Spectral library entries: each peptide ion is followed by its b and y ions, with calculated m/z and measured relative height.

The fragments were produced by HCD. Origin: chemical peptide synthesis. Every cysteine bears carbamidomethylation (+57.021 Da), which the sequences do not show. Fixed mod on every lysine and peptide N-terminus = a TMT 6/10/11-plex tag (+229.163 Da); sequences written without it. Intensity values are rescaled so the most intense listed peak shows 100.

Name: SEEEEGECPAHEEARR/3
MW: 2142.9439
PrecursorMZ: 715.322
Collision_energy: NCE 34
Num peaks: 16
175.119 94 y1
399.204 17 y6++
402.257 18 y3
483.249 39 y8++
563.265 100 y9++
575.287 20 b3
656.297 91 y11++
704.330 37 b4
720.818 40 y12++
742.812 21 b11++
833.373 37 b5
849.860 27 y14++
871.854 29 b13++
890.394 23 b6
985.423 78 b15++
1019.437 49 b7

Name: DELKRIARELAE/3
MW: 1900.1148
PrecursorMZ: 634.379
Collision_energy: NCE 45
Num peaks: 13
148.060 45 y1
219.098 26 y2
345.197 100 b1
472.794 28 b4++
474.240 50 b2
550.845 9 b5++
587.324 12 b3
617.325 10 y5
642.906 18 b7++
688.362 16 y6
714.448 16 y10++
778.970 25 y11++
801.446 26 y7

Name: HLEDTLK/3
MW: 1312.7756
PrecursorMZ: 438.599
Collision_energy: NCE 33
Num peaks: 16
184.118 4 b1++
240.660 5 b2++
245.184 3 y2++
305.182 22 b3++
362.695 41 b4++
367.229 59 b1
376.276 100 y1
413.219 9 b5++
480.313 22 b2
489.360 42 y2
590.407 16 y3
609.356 10 b3
705.434 18 y4
724.383 15 b4
825.430 7 b5
834.477 4 y5

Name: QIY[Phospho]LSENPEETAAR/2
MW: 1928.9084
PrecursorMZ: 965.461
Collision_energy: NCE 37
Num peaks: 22
175.119 37 y1
246.156 9 y2
317.193 13 y3
358.229 100 b1
418.241 33 y4
471.313 40 b2
547.283 27 y5
676.326 2 y6
714.343 26 b3
773.379 38 y7
827.427 17 b4
887.422 23 y8
914.459 7 b5
1016.464 7 y9
1043.501 12 b6
1103.496 20 y10
1157.544 30 b7
1216.580 17 y11
1383.640 2 b9
1459.610 9 y12
1572.694 11 y13
1755.804 4 b13

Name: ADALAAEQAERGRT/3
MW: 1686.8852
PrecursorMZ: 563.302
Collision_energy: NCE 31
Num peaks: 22
120.066 7 y1
245.148 74 y4++
301.207 10 b1
333.188 18 y3
345.188 5 y6++
409.217 95 y7++
416.234 54 b2
487.271 55 b3
489.289 4 y4
509.257 5 y9++
544.776 8 y10++
600.355 96 b4
601.318 27 y11++
636.836 54 y12++
671.393 100 b5
678.359 9 b11++
694.350 19 y13++
706.870 13 b12++
742.430 56 b6
871.472 52 b7
999.531 6 b8
1199.611 10 b10

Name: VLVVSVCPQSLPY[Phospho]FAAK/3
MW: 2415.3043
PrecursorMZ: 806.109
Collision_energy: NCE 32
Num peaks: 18
329.239 2 b1
376.276 35 y1
442.323 4 b2
447.313 12 y2
503.254 100 y6++
518.350 12 y3
541.391 10 b3
559.796 11 y7++
640.460 14 b4
665.418 16 y4
727.492 14 b5
826.560 14 b6
908.448 5 y5
986.591 39 b7
1005.501 53 y6
1118.585 3 y7
1205.617 3 y8
1298.734 3 b10

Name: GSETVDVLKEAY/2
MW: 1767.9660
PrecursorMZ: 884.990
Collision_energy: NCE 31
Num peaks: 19
287.192 7 b1
374.224 6 b2
503.266 21 b3
604.314 18 b4
694.414 56 b9++
703.382 18 b5
739.419 24 y4
758.935 100 b10++
794.453 83 b11++
818.409 82 b6
852.503 23 y5
917.478 29 b7
951.571 50 y6
1030.562 22 b8
1066.598 20 y7
1165.667 8 y8
1266.714 13 y9
1395.757 4 y10
1482.789 5 y11

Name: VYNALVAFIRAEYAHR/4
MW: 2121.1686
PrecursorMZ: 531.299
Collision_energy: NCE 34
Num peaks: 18
175.119 9 y1
312.178 1 y2
329.239 4 b1
383.215 1 y3
388.209 1 y9+++
451.733 1 y7++
492.302 8 b2
508.275 7 y8++
546.278 3 y4
581.809 33 y9++
606.345 30 b3
617.328 92 y10++
666.862 100 y11++
677.382 61 b4
723.404 18 y12++
746.358 2 y6
758.923 2 y13++
790.466 20 b5

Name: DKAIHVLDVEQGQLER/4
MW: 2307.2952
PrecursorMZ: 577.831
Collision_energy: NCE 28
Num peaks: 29
175.119 5 y1
304.162 4 y2
341.883 32 b5+++
365.696 3 y6++
374.906 27 b6+++
412.601 13 b7+++
417.246 6 y3
430.217 2 y7++
443.792 14 b4++
450.943 100 b8+++
479.751 1 y8++
483.966 18 b9+++
512.321 49 b5++
526.980 32 b10+++
545.304 4 y4
561.855 18 b6++
569.666 14 b11+++
588.673 3 b12+++
602.326 22 y5
618.397 5 b7++
631.360 2 b13+++
675.911 17 b8++
725.445 5 b9++
730.384 14 y6
789.966 6 b10++
859.427 9 y7
958.495 3 y8
1073.522 6 y9
1186.606 2 y10

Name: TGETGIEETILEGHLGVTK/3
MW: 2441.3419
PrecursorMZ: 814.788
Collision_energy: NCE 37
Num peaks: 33
331.218 4 b1
376.276 22 y1
388.239 1 b2
442.282 11 y6++
470.793 4 y7++
477.323 37 y2
517.282 9 b3
535.314 3 y8++
576.392 13 y3
591.856 4 y9++
618.330 5 b4
633.413 100 y4
648.398 1 y10++
675.351 22 b5
698.922 1 y11++
746.497 53 y5
788.435 32 b6
848.933 7 b14++
883.556 9 y6
905.475 4 b15++
917.478 21 b7
933.986 5 b16++
940.578 18 y7
983.520 1 b17++
1046.520 19 b8
1069.620 11 y8
1147.568 25 b9
1182.704 8 y9
1260.652 14 b10
1295.788 1 y10
1373.736 9 b11
1502.779 8 b12
1559.800 12 b13

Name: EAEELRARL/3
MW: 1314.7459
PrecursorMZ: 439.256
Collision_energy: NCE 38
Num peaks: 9
132.102 21 y1
258.174 100 y4++
288.203 8 y2
314.716 94 y5++
379.238 17 y6++
430.250 79 b2
479.277 36 y8++
559.292 88 b3
688.335 65 b4

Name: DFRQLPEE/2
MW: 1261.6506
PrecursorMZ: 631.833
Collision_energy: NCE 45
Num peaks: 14
148.060 10 y1
277.103 12 y2
345.197 100 b1
374.156 65 y3
388.716 35 b4++
445.258 6 b5++
487.240 4 y4
492.266 30 b2
493.785 4 b6++
558.306 4 b7++
648.367 31 b3
771.400 5 y6
776.425 3 b4
918.468 38 y7

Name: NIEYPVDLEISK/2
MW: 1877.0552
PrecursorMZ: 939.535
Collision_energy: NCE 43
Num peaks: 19
344.213 100 b1
376.276 23 y1
457.297 41 b2
463.308 37 y2
576.392 19 y3
586.340 99 b3
705.434 10 y4
749.403 29 b4
818.518 15 y5
846.456 3 b5
933.545 6 y6
945.524 2 b6
1032.614 2 y7
1060.551 10 b7
1129.667 11 y8
1173.635 2 b8
1292.730 2 y9
1302.678 3 b9
1421.773 1 y10